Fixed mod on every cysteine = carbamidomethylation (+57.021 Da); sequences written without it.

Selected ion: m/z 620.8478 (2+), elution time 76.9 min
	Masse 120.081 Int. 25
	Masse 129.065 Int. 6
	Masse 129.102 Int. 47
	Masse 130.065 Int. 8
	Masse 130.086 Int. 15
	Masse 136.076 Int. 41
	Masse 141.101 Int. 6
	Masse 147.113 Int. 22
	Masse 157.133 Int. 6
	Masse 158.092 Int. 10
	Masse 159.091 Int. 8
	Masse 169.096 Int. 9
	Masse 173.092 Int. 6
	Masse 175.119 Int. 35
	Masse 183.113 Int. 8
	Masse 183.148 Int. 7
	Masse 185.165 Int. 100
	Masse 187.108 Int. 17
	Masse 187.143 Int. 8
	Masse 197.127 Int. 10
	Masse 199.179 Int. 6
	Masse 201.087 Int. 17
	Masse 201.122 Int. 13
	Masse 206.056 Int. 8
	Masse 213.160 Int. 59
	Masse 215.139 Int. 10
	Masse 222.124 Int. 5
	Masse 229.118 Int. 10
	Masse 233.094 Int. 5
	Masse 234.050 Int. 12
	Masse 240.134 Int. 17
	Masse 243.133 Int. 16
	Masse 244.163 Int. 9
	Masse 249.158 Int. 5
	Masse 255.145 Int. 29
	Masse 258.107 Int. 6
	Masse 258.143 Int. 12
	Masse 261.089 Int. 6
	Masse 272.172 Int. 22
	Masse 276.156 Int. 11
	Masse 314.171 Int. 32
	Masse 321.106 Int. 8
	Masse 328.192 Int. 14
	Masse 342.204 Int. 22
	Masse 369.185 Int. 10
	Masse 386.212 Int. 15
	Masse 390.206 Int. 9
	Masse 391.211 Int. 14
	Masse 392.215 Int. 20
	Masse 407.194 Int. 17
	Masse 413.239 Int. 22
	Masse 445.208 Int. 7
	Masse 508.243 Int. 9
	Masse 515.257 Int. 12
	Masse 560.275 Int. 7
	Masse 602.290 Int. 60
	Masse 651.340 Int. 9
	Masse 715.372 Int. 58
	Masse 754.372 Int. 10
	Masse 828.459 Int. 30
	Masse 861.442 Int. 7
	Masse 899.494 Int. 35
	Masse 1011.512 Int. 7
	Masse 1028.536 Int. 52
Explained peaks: [(185.165, "a(2)"), (602.290, "y(5)"), (213.160, "b(2)"), (715.372, "y(6)"), (1028.536, "y(9)"), (899.494, "y(8)"), (175.119, "y(1)"), (314.171, "int IEA"), (828.459, "y(7)"), (255.145, "y(2)-NH3"), (272.172, "y(2)"), (342.204, "b(3)"), (413.239, "b(4)"), (201.087, "int EA"), (243.133, "int IE"), (386.212, "y(3)"), (201.122, "int IS"), (515.257, "y(4)"), (369.185, "y(3)-NH3"), (158.092, "y(1)-NH3"), (215.139, "int IE-CO"), (183.113, "int IS-H2O"), (1011.512, "y(9)-NH3"), (173.092, "int EA-CO")]
Interpretation: VIEALISENPR - almost certain
Modified residues: none
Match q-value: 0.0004
From protein: Protein transport protein sec31 (sec31, Q4X0M4)
Position in protein: 453-463
Species: Aspergillus fumigatus
Residues the ladder does not order: V1-I2

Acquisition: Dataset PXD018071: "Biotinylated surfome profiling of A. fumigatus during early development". Sample source (organism): Aspergillus fumigatus CEA10. Recorded for this sample: strain: CEA10; extract: SDS buffer extract. enzyme=trypsin. Note that the instrument was Q Exactive HF.